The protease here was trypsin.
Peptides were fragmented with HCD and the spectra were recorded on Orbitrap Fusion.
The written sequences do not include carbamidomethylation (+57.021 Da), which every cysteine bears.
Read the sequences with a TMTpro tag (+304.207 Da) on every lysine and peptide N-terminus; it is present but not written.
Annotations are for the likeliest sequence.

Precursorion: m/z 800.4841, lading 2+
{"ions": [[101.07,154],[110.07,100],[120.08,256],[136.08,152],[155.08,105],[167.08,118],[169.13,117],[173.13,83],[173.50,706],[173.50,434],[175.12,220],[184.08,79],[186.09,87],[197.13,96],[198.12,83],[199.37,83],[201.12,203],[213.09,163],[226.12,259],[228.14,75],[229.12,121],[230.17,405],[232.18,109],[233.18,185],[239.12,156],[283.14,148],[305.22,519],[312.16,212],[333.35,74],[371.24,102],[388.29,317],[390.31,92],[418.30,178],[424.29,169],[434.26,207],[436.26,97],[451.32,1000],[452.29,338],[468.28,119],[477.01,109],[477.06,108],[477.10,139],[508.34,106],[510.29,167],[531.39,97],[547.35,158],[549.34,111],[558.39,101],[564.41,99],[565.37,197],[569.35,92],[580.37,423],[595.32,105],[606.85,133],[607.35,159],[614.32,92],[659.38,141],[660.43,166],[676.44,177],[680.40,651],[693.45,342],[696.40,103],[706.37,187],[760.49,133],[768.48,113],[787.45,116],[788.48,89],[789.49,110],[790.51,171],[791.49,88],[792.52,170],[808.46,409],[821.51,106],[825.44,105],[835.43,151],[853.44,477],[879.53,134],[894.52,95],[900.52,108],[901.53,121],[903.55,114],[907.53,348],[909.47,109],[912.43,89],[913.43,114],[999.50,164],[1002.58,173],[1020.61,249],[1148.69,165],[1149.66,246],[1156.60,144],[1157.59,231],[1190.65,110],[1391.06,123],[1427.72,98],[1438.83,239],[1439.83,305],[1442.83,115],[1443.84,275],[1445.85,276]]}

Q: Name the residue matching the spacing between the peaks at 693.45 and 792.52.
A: Gap of 99.07 observed, consistent with residue mass 99.07 for valine (V).

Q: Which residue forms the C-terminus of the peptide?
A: K, that is, lysine.

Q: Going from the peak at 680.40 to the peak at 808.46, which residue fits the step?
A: The residue matching the gap of 128.06 is glutamine (Q), residue mass 128.06.

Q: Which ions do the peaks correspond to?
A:
| m/z | ion |
|---|---|
| 451.32 | y1 |
| 580.37 | y2 |
| 693.45 | y3 |
| 792.52 | y4 |
| 1148.69 | y7 |
| 452.29 | b1 |
| 565.37 | b2 |
| 680.40 | b3 |
| 808.46 | b4 |
| 907.53 | b5 |
| 1020.61 | b6 |
| 1149.66 | b7 |
| 903.55 | y5-NH3 |
| 424.29 | a1 |
| 879.53 | a5 |
| 791.49 | prec-H2O²⁺ |
| 101.07 | Imm-Q |
| 120.08 | Imm-F |
| 305.22 | cleaved tag |

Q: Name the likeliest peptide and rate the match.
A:
* FIDQVIEK	firm

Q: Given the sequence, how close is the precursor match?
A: The calculated m/z equals 800.4837; accordingly, the error equals +0.5 ppm.

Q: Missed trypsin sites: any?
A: Missed cleavages: none.